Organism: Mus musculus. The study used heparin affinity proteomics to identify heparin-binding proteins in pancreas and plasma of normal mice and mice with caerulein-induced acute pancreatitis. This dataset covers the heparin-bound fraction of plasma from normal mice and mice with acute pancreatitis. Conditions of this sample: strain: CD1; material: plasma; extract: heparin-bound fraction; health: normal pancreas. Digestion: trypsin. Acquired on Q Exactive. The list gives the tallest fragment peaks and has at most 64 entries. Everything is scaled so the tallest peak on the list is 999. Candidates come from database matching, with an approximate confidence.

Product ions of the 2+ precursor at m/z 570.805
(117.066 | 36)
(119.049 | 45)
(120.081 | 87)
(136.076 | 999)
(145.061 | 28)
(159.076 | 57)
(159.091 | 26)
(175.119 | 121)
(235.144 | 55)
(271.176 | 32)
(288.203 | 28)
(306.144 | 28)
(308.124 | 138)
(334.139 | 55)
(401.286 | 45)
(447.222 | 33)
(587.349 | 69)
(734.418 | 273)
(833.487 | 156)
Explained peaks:
175.119 → y1 +R
288.203 → y2 +L
401.286 → y3 +L
587.349 → y4 +E(cam)
734.418 → y5 +F
833.487 → y6 +V
145.061 → b2 +SG
308.124 → b3 +Y
271.176 → y2-NH3
117.066 → a2
306.144 → FE(cam)-CO internal
334.139 → FE(cam) internal
447.222 → FE(cam)L internal
120.081 → Imm-F
136.076 → Imm-Y
Matches:
- SGYVFE(cam)LLR (90%)
PTMs: carbamidomethylation on E6
Theoretical neutral mass: 1139.5975 Da
From protein: Histidine-rich glycoprotein (Hrg, Q9ESB3)
Protein positions: 44-52
Residues whose order the peaks leave open: S1-G2